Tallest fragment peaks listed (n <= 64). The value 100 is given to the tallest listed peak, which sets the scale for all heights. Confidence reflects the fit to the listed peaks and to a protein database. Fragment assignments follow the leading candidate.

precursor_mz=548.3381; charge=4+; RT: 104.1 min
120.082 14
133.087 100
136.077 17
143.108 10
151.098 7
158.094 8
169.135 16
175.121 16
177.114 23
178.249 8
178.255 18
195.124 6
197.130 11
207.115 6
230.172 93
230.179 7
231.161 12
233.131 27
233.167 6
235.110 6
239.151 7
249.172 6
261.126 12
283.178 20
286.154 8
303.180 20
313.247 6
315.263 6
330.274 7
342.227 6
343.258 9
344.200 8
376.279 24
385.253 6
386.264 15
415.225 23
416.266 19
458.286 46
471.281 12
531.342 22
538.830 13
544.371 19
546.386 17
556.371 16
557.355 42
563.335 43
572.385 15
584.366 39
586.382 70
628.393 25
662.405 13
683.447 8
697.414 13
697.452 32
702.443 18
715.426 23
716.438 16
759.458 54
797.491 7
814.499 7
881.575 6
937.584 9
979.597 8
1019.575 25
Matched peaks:
  230.172 cleaved tag
  586.382 b7++
  759.458 y7
  458.286 b2
  563.335 y5
  557.355 b3
  233.131 internal-PY-CO
  1019.575 y9
  628.393 b4
  715.426 b5
  303.180 y3
  544.371 internal-SVK(+229.16)
  416.266 y4
  136.077 imm(Y)
  169.135 internal-PV-CO
  716.438 b9++
  175.121 y1
  120.082 imm(F)
  697.414 b5-H2O
  662.405 y6
  261.126 internal-PY
  197.130 internal-PV
  343.258 b1
  344.200 internal-PVF
  158.094 y1-NH3
  286.154 y3-NH3
  814.499 b6
  315.263 a1
Proposed peptides: {"(+229.16)-IDVASVK(+229.16)PYPVFLGAR": "99%"}
PTMs: a TMT 6/10/11-plex tag on the N-terminus and a TMT 6/10/11-plex tag on K7 | Intensity explained: 55% | Source protein: 3-dehydroquinate synthase (aroB, B8FQ90) | Species: Desulfitobacterium hafniense | Precursor neutral mass: 2189.323 Da | Order not shown by the fragments: P8-Y9, G14-A15

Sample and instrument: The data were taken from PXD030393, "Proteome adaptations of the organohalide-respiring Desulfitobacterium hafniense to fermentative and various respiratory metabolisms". In terms of species, the sample is from Desulfitobacterium hafniense DCB-2. Conditions of this sample: strain: DCB-2; material: cells; extract: OFF-Gel peptide fraction; fraction: 12. The protease here was trypsin. Acquisition: HCD on Orbitrap Fusion Lumos.